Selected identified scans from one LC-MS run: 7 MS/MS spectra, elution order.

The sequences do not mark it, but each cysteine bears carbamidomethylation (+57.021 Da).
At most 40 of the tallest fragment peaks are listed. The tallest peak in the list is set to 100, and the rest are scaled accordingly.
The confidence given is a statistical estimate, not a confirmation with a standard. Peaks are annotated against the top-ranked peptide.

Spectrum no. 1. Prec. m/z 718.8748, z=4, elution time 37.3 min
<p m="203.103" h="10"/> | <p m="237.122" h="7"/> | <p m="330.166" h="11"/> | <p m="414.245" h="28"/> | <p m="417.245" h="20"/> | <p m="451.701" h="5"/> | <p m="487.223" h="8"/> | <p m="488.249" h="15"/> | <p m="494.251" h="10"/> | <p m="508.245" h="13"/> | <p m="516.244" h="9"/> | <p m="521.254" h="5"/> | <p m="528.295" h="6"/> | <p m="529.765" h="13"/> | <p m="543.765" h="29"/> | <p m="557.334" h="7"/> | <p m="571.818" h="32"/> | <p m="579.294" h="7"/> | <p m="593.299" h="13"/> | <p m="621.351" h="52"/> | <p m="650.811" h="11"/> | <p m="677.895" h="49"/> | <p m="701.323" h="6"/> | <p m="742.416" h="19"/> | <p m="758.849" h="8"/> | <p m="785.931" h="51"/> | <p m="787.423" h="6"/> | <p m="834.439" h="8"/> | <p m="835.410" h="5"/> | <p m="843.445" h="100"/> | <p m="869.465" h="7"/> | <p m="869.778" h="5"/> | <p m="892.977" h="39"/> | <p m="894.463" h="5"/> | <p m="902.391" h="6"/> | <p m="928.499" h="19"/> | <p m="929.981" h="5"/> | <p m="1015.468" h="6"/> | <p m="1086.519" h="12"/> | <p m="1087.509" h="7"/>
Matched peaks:
- 557.334: y5
- 414.245: y7^2+ +NR
- 528.295: y9^2+ +LD
- 571.818: y10^2+ +S
- 621.351: y11^2+ +V
- 677.895: y12^2+ +I
- 742.416: y13^2+ +E
- 785.931: y14^2+ +S
- 843.445: y15^2+ +D
- 892.977: y16^2+ +V
- 928.499: y17^2+ +A
- 869.465: y23^3+
- 902.391: b7
- 451.701: b7^2+
- 508.245: b8^2+ +L
- 1086.519: b9 +A
- 543.765: b9^2+
- 593.299: b10^2+ +V
- 650.811: b11^2+ +D
- 758.849: b13^2+ +SE
- 834.439: y15-18^2+
- 237.122: a2
- 330.166: SEI internal
Candidates:
1. YTHNKEELAVDSEIVSLDNRPVVSR at M+2 (99%)
Protein: Apolipophorin (PSYICH_LOCUS3168, A0A9P0CET2) | Location: 2339-2363 | Organism: Psylliodes chrysocephalus

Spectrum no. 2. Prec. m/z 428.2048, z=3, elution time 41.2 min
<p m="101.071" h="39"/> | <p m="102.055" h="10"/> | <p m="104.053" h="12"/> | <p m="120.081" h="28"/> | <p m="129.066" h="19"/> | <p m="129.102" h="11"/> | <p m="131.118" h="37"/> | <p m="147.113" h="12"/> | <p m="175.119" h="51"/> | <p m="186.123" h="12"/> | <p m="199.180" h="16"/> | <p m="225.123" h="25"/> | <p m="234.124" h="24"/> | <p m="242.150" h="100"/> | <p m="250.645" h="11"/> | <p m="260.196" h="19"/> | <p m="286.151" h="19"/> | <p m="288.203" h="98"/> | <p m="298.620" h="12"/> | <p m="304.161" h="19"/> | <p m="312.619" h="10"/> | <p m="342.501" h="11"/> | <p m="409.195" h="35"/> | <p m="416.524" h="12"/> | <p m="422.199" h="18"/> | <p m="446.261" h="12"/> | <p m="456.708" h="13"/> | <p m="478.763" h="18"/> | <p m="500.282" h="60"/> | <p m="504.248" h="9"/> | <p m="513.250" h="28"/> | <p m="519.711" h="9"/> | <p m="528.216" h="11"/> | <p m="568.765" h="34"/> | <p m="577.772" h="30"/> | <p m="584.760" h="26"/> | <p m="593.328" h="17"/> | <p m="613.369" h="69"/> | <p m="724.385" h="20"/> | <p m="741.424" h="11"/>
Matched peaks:
- 175.119: y1 +R
- 304.161: y2 +E
- 456.708: y7^2+
- 513.250: y8^2+ +I
- 342.501: y8^3+
- 577.772: y9^2+ +E
- 409.195: y10^3+ +A
- 129.066: b2 +GA
- 286.151: y2-18
- 504.248: y8-18^2+
- 568.765: y9-18^2+
- 101.071: a2
- 422.199: parent-18^3+
- 102.055: imm E
Candidates:
1. GAEISQILEER with a calcium ion in place of two protons (+37.947 Da); the site is not settled (90%)
Protein: ATP synthase subunit alpha (PSYICH_LOCUS15136, A0A9P0DC57) | Location: 46-56 | Organism: Psylliodes chrysocephalus

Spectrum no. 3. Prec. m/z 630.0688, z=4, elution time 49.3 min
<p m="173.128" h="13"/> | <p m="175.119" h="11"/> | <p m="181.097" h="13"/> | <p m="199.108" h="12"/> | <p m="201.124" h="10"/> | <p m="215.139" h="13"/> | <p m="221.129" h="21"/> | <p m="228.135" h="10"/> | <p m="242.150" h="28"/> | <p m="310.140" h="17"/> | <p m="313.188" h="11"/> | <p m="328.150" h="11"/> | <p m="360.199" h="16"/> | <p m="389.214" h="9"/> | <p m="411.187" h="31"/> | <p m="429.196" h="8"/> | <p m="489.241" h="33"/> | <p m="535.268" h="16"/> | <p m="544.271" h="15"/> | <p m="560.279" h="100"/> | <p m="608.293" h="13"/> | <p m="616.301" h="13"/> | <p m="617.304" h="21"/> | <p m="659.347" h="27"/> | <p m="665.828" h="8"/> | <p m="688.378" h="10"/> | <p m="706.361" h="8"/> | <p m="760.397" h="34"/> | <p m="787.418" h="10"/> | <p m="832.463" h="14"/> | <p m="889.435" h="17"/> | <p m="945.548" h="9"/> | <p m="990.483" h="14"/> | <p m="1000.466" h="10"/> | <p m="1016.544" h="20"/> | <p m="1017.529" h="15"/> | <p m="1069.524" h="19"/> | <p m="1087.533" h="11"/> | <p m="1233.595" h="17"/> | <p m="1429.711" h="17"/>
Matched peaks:
- 175.119: y1 +R
- 360.199: y3 +NA
- 489.241: y4 +E
- 560.279: y5 +A
- 659.347: y6 +V
- 760.397: y7 +T
- 889.435: y8 +E
- 990.483: y9 +T
- 1087.533: y10 +P
- 544.271: y10^2+
- 1233.595: b12
- 617.304: b12^2+
- 665.828: b13^2+ +P
- 1429.711: b14 +V
- 1069.524: y10-18
- 535.268: y10-18^2+
- 608.293: b12-18^2+
- 706.361: b14-18^2+
- 173.128: SL-28 internal
- 181.097: PT-18 internal
- 199.108: PT internal
- 201.124: SL internal
- 228.135: LGG internal
- 310.140: PTE-18 internal
- 328.150: PTE internal
- 429.196: PTET internal
Candidates:
1. VGTFFTEHSLGGPVPTETVAENAR at M+1 (90%)
Protein: Uncharacterized protein (PSYICH_LOCUS665, A0A9P0CKB1) | Location: 340-363 | Organism: Psylliodes chrysocephalus

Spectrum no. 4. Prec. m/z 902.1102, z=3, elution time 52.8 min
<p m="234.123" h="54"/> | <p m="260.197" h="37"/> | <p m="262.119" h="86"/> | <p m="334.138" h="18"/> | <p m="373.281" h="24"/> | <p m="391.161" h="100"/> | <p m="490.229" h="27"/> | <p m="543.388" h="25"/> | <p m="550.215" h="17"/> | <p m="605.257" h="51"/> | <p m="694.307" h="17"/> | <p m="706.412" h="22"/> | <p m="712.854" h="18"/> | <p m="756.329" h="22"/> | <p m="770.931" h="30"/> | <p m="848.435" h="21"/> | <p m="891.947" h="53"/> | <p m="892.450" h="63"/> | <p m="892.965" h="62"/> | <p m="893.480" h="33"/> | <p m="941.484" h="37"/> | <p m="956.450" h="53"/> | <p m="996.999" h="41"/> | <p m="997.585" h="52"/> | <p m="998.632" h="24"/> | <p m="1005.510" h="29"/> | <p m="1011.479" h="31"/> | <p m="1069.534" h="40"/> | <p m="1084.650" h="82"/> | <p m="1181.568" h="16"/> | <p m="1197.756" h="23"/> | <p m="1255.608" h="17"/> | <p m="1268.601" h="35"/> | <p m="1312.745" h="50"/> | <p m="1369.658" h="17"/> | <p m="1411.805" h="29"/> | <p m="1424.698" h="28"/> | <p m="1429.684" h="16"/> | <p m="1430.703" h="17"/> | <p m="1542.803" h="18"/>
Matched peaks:
- 1011.479: y7
- 1181.568: y9 +GI
- 1268.601: y10 +S
- 1424.698: y12 +GV
- 712.854: y12^2+
- 848.435: y15^2+ +GTL
- 891.947: y16^2+ +S
- 941.484: y17^2+ +V
- 1005.510: y18^2+ +Q
- 694.307: b6
- 996.999: y18-17^2+
- 334.138: b3-18
- 892.450: y16^2+ iso1
Candidates:
1. YSTENVQVSGTLGVSGIHLCYYQK at M+1 (90%)
Protein: Uncharacterized protein (PSYICH_LOCUS6138, A0A9P0CTA2) | Location: 211-234 | Organism: Psylliodes chrysocephalus

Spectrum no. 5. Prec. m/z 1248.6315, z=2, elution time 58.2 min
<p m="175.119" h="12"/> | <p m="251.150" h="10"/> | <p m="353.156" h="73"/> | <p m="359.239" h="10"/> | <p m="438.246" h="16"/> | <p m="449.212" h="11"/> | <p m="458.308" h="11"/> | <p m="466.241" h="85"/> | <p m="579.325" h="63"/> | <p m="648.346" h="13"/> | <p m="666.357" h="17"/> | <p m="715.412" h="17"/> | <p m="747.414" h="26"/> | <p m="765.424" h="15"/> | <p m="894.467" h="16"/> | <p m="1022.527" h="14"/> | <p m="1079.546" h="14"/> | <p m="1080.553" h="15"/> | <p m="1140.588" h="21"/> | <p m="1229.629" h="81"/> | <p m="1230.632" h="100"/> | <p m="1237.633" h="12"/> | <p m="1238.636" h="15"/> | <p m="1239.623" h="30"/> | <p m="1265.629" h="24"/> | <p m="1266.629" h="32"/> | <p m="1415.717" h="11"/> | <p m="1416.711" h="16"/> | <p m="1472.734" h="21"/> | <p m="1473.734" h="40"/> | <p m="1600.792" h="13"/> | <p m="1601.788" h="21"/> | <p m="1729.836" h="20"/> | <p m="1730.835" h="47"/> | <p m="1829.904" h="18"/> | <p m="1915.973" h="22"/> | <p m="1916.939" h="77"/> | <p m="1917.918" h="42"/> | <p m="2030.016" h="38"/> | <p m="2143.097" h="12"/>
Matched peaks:
- 175.119: y1 +R
- 359.239: y3 +LA
- 458.308: y4 +V
- 715.412: y7 +GAE
- 1229.629: y12
- 1415.717: y13 +W
- 1472.734: y14 +G
- 1600.792: y15 +Q
- 1729.836: y16 +E
- 353.156: b3 +TNH
- 466.241: b4 +L
- 579.325: b5 +I
- 666.357: b6 +S
- 765.424: b7 +V
- 894.467: b8 +E
- 1022.527: b9 +Q
- 1079.546: b10 +G
- 1265.629: b11 +W
- 449.212: b4-17
- 648.346: b6-18
- 747.414: b7-18
- 438.246: a4
- 1237.633: a11
- 1238.636: parent-18^2+
- 251.150: HL internal
- 1080.553: b10 iso1
- 1230.632: y12 iso1
- 1266.629: b11 iso1
- 1416.711: y13 iso1
- 1473.734: y14 iso1
- 1601.788: y15 iso1
- 1730.835: y16 iso1
Candidates:
1. TNHLISVEQGWPSCGIGAEVLAR at M+2 (99%)
Protein: Pyruvate dehydrogenase E1 component subunit beta (PSYICH_LOCUS291, A0A9P0CI83) | Location: 286-308 | Organism: Psylliodes chrysocephalus

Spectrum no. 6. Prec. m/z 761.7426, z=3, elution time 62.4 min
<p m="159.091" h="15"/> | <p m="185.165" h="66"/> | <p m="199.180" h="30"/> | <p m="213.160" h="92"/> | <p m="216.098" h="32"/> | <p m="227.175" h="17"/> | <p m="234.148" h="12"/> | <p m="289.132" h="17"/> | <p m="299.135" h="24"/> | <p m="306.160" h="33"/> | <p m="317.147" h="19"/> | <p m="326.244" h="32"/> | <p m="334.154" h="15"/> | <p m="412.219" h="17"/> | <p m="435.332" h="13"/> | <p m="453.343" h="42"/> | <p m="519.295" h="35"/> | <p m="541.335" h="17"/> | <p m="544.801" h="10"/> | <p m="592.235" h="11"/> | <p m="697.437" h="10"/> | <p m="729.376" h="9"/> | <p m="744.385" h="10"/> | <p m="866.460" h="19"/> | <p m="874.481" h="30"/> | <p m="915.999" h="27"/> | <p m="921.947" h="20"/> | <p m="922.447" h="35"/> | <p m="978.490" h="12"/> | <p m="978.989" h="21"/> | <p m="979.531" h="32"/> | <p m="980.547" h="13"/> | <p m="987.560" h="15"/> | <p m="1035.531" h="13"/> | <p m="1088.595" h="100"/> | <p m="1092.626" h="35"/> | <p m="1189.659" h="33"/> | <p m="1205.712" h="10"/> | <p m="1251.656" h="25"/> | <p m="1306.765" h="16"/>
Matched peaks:
- 234.148: y2 +SK
- 541.335: y5 +PPL
- 697.437: y6 +R
- 1088.595: y9 +PYM
- 544.801: y9^2+
- 1251.656: y10 +Y
- 921.947: y15^2+
- 978.490: y16^2+ +I
- 213.160: b2 +VL
- 326.244: b3 +I
- 866.460: b8-17
- 185.165: a2
- 199.180: LI-28 internal
- 227.175: LI internal
- 922.447: y15^2+ iso1
- 978.989: y16^2+ iso1
Candidates:
1. VLIISNENFYPYMRPPLSK at M+2 (85%)
2. something unlisted (15%)
Protein: Apoptosis-inducing factor 1, mitochondrial (PSYICH_LOCUS5871, A0A9P0G9L0) | Location: 167-185 | Organism: Psylliodes chrysocephalus

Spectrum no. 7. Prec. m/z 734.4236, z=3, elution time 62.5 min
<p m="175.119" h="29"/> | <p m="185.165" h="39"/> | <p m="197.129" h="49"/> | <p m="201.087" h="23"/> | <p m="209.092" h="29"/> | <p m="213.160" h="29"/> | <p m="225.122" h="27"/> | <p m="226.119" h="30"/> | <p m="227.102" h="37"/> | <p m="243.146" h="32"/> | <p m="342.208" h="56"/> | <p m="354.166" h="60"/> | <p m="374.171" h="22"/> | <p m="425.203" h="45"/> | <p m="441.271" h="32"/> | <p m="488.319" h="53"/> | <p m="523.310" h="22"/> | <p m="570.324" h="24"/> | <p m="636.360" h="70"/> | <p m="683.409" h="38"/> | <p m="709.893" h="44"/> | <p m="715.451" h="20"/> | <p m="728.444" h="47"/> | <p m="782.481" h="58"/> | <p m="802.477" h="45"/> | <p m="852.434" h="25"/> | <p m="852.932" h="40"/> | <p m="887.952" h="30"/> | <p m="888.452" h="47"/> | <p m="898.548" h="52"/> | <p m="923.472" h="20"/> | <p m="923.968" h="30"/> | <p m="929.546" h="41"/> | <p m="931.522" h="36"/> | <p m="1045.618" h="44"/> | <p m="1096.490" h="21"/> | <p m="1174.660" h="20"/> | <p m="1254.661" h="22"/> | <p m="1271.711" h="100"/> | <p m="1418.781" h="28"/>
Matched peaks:
- 728.444: y6
- 898.548: y8 +GL
- 1045.618: y9 +F
- 523.310: y9^2+
- 1174.660: y10 +E
- 1271.711: y11 +P
- 636.360: y11^2+
- 1418.781: y12 +F
- 709.893: y12^2+
- 243.146: b2 +NK
- 570.324: b5 +VDI
- 683.409: b6 +L
- 782.481: b7 +V
- 929.546: b8 +F
- 226.119: b2-17
- 185.165: LV-28 internal
- 209.092: PE-18 internal
- 213.160: LV internal
- 227.102: PE internal
- 374.171: FPE internal
- 441.271: VDIL internal
Candidates:
1. NKVDILVFPEFGLTNIRPK at M+1 (99%)
Protein: CN hydrolase domain-containing protein (PSYICH_LOCUS14671, A0A9P0D7Q9) | Location: 59-77 | Organism: Psylliodes chrysocephalus

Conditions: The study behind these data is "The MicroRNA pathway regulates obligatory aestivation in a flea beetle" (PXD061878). Species: Psylliodes chrysocephalus. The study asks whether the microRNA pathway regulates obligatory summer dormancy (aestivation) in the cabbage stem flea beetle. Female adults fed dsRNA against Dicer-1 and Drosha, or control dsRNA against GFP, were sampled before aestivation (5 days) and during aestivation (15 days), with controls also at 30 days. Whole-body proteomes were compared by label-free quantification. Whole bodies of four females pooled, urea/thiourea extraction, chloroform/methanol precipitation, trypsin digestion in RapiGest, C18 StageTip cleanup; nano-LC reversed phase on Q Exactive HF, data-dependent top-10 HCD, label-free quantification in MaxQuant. Sample conditions: material: whole body, adult females (pool of 4). The proteins had been digested by trypsin. For these spectra the fragmentation method was HCD.